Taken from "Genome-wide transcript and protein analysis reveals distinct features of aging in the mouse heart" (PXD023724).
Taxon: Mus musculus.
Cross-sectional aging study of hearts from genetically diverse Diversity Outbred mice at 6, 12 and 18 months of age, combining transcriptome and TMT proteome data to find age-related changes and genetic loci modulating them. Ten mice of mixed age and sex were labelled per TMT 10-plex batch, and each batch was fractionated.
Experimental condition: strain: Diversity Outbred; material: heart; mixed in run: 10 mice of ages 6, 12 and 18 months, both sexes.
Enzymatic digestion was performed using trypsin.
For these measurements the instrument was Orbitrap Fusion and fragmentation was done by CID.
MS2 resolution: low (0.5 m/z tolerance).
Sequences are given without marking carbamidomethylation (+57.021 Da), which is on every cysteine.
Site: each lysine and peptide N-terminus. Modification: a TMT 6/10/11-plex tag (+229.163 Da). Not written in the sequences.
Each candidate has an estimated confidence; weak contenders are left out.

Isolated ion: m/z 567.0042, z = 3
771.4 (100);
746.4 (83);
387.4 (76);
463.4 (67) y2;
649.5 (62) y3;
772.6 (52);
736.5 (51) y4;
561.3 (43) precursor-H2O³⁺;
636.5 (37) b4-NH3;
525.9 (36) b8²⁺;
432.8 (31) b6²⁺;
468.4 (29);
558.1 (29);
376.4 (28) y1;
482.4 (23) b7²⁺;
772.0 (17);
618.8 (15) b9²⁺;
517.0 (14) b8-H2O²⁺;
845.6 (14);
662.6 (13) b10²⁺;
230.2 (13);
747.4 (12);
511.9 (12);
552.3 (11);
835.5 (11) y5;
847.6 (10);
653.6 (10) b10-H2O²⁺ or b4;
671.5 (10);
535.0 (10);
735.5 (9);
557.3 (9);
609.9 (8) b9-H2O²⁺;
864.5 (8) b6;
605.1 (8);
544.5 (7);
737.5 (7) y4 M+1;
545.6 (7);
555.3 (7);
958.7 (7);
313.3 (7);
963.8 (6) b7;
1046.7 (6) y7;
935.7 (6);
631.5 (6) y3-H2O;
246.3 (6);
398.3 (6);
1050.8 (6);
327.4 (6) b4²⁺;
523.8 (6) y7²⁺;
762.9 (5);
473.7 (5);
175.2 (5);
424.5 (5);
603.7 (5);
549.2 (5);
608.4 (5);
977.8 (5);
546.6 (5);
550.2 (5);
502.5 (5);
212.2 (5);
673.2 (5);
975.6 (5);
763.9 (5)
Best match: GRPIPNVSWSK - 99%
Precursor error: -4.4 ppm; Bond coverage: 6 of 10; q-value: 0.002; Species: Mus musculus; Order not fixed by the main ion series: G1-I4, P5-N6